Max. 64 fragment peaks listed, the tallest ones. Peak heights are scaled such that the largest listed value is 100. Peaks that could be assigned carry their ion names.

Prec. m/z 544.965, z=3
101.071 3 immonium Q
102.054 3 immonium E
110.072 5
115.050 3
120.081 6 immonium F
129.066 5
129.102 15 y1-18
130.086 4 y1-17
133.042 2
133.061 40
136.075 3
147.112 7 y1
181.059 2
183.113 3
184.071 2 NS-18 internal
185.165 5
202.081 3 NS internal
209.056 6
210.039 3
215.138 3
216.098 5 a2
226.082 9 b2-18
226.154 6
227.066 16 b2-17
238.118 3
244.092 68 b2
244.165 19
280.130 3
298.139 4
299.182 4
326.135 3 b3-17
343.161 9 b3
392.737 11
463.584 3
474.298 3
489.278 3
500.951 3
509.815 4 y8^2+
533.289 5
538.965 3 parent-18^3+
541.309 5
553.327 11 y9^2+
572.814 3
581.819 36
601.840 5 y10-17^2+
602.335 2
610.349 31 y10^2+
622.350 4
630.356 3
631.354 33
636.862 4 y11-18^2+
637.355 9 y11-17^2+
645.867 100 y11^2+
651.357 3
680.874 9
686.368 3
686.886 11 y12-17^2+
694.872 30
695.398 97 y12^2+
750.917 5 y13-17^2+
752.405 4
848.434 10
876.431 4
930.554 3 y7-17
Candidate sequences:
1. DQVANSAFVERLRK (confidence 0.99)
Molecular formula: C70H117N23O22 | Theoretical neutral mass: 1631.8744 Da | Bonds covered: 6 of 13 | Taxon: Homo sapiens | Observed mass: 1631.873 Da | Stretches of unproven order: D1-Q2, A7-R13

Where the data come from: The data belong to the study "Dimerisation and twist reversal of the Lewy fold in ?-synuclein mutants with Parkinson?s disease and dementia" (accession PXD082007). This sample is of Homo sapiens origin. The proteins were cleaved with trypsin. Peptides were fragmented with HCD.